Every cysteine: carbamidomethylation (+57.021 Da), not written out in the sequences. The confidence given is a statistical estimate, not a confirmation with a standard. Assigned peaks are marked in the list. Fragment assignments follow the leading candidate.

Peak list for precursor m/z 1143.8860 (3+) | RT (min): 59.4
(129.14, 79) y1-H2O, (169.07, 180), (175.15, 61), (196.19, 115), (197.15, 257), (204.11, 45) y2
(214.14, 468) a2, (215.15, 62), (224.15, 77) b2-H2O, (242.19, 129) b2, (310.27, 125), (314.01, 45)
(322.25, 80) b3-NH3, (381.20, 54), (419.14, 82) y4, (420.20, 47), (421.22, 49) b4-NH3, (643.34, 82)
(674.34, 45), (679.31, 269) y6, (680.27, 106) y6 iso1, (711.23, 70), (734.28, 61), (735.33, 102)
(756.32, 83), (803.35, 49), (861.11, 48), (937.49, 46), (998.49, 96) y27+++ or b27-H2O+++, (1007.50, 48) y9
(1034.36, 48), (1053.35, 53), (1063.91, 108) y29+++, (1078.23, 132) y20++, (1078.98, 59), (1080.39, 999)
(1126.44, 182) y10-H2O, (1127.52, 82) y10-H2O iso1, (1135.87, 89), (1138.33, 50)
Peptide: QIPVLASQDWHPAQHGSFASQHQAEPYSQGK (0.90)
Elemental formula: C152H221N45O47
Calculated monoisotopic mass: 3428.6286 Da
Mass error: +2.2 ppm
Explained intensity: 42%
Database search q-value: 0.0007
Observed mass: 3428.636 Da

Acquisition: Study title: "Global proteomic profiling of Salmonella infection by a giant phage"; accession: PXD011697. The sample was sourced from Salmonella phage SPN3US. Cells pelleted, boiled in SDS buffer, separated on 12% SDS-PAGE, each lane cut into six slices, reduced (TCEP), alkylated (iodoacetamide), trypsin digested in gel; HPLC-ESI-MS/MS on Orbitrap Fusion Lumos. Digestion enzyme: trypsin. The spectra were recorded on Orbitrap Fusion Lumos. Fragment tolerance: 0.5 m/z.